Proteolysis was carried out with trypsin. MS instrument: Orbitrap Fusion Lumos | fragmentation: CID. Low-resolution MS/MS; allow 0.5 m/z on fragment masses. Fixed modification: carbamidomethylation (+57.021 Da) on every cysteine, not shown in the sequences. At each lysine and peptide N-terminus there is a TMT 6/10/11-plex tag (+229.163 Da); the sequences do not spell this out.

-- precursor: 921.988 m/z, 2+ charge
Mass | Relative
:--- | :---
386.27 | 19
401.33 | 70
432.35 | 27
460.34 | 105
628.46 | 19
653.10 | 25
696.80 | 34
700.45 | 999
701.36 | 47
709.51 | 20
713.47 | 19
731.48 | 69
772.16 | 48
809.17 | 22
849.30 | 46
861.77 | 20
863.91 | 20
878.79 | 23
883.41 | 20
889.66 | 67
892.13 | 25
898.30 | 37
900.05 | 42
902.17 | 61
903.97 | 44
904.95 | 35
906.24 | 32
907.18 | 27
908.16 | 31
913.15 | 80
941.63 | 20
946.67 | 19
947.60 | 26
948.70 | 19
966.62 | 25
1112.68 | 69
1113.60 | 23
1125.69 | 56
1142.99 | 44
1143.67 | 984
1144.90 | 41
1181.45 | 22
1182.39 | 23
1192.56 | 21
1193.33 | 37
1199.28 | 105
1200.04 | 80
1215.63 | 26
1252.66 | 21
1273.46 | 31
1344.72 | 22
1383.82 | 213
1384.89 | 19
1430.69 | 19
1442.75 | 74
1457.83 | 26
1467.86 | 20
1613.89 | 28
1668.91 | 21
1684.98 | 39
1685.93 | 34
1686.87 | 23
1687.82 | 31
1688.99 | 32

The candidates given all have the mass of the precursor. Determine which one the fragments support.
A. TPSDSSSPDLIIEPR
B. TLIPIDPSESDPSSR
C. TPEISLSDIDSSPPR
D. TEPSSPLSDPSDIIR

The answer is D, TEPSSPLSDPSDIIR.

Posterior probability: 99%
Peak identities: 401.33 -> y3; 432.35 -> a2; 460.34 -> b2; 700.45 -> y6; 701.36 -> y6 isotope; 713.47 -> b5-H2O; 731.48 -> b5; 913.15 -> prec-H2O²⁺; 941.63 -> b7; 1112.68 -> y10; 1113.60 -> y10 isotope; 1125.69 -> b9-H2O; 1143.67 -> b9; 1383.82 -> y13; 1384.89 -> y13 isotope; 1442.75 -> b12; 1668.91 -> b14